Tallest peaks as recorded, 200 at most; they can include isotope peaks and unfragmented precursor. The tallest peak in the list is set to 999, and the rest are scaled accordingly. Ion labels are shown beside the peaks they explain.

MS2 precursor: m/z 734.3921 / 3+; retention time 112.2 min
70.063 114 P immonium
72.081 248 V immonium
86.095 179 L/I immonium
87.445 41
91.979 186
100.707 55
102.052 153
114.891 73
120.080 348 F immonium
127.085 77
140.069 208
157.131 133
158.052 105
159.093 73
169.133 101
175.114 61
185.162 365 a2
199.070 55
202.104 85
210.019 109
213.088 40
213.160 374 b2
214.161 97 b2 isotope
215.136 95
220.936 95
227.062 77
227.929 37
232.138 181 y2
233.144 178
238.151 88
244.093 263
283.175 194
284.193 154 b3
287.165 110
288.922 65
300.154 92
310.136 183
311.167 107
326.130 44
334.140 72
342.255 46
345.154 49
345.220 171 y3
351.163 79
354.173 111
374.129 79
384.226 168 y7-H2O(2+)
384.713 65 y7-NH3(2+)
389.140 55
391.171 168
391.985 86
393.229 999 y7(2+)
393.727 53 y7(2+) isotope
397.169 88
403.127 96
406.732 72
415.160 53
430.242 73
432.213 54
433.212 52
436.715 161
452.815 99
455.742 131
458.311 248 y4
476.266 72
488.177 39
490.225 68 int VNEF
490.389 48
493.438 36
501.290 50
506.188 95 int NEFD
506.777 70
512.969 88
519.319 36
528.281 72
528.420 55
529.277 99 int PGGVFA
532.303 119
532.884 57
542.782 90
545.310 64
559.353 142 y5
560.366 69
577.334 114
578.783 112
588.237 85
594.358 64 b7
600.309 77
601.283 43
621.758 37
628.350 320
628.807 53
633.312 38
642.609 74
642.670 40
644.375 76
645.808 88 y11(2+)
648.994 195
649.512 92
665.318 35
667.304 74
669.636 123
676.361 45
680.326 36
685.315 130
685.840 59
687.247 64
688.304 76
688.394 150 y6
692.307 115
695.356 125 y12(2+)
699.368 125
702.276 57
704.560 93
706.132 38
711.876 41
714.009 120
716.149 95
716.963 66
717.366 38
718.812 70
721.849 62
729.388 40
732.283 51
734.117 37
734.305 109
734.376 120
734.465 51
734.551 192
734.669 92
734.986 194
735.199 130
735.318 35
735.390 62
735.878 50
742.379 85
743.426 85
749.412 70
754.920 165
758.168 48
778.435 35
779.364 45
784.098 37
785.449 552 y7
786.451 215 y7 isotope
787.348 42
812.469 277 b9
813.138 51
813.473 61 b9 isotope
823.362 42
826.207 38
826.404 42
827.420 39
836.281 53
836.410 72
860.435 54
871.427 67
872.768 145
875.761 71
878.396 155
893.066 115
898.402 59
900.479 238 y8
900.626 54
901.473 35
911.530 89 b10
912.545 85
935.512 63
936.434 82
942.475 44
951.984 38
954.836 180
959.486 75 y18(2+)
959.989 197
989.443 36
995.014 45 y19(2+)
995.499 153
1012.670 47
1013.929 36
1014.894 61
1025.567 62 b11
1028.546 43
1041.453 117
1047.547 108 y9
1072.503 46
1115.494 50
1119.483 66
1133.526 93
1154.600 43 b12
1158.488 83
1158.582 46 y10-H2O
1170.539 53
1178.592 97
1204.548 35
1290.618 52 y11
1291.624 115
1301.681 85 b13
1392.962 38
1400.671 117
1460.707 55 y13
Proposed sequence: VLAPGGVFAVNEFDPETLLGR
Chance of being right: 99%
Modifications: none | Theoretical neutral mass: 2200.1528 Da | Error: +0.7 ppm | Bond coverage: 15 of 20 | Order not shown by the fragments: V1-L2, P4-V7, G20-R21

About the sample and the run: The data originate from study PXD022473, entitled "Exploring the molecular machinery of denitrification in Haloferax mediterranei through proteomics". The sample was prepared from Haloferax mediterranei ATCC 33500. Sample conditions: strain: R-4 (ATCC 33500); material: membrane fraction (detergent micelles); genotype: wild type; treatment: anaerobic with 50 mM nitrate (denitrifying); time: 6 days anaerobic incubation; medium: 20% salt water with 0.5% yeast extract; extract: Triton X-100 solubilised membrane proteins; method: reversed-phase peptide LC, positive ESI QTOF, Auto MS/MS. Proteins were proteolysed with trypsin. How were the ions fragmented? By CID.